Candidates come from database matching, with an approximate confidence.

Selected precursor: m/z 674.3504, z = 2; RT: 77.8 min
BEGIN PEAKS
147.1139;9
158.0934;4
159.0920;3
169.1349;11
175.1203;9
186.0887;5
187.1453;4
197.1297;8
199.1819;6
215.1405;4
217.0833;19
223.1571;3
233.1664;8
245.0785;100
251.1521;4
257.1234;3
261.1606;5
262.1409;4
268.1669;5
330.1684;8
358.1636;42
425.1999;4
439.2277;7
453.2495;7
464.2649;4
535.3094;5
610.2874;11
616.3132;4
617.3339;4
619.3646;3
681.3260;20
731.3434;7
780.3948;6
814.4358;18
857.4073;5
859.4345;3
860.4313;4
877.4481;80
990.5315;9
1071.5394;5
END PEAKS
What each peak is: 147.11 is y1, 262.14 is y2, 610.29 is y5, 681.33 is y6, 780.39 is y7, 877.45 is y8, 439.23 is y8 2+, 990.53 is y9, 245.08 is b2, 358.16 is b3, 859.43 is y8-H2O, 217.08 is a2, 330.17 is a3, 158.09 is int GQ-CO, 169.13 is int PV-CO, 186.09 is int GQ, 197.13 is int PV, 268.17 is int PVA, 453.25 is int PVAGQ, 616.31 is int PVAGQY
Suggested sequence: DEIIPVAGQYDK
Chance of being right: 0.99
Lower-ranked matches: nothing close
Modifications: none; Formula: C60H94N14O21; Precursor mass error: +10.7 ppm; Bonds covered: 8 of 11; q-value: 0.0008; Neutral mass: 1346.686 Da; Residues whose order the peaks leave open: D1-E2, G8-Y10

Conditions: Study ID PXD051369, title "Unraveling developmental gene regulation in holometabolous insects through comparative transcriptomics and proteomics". Sample: Bombyx mori. Sample conditions: material: whole animal; time: egg, freshly laid (white); stage: egg. Cleavage enzyme: trypsin. Instrument used: Orbitrap Exploris 480. Fragmentation used: HCD.